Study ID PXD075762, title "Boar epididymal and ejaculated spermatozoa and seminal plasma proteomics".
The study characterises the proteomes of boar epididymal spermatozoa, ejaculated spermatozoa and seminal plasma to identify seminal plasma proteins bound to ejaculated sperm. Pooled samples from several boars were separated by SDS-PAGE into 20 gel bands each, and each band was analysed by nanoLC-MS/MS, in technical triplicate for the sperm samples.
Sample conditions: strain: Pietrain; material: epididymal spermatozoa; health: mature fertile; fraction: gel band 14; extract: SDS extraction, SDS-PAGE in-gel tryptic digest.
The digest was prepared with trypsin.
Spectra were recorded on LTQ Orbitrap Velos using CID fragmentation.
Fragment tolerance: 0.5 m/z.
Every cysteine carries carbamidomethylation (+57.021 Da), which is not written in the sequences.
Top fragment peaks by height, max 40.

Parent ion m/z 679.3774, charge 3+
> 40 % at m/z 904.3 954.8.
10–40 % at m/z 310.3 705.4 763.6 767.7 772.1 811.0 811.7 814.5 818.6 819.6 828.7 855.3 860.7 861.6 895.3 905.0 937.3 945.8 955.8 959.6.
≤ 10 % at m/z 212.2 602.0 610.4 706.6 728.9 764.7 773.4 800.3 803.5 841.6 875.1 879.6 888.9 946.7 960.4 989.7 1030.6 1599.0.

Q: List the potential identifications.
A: KTSVSFLSRPDLPNLAYK [0.99]

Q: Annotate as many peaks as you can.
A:
ion	m/z
y2	310.3
y6	705.4
y7	818.6
y9	1030.6
y13^2+	767.7
y14^2+	811.0
y15^2+	860.7
y16^2+	904.3
y17^2+	954.8
b7	763.6
b14^2+	772.1
b15^2+	828.7
y16-18^2+	895.3
b2-18	212.2
b9-17	989.7
b15-18^2+	819.6
b16-18^2+	855.3
b17^2+ or y17-18^2+	945.8

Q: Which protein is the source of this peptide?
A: Palmitoyl-protein thioesterase ABHD10, mitochondrial (A0A8D1CBL3), residues 56 to 73 (shared; other genes: 7).

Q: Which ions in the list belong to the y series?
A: y2, y6, y7, y9, y13, y14, y15, y16 and y17.

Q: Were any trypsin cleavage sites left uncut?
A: The count is 1, after K1.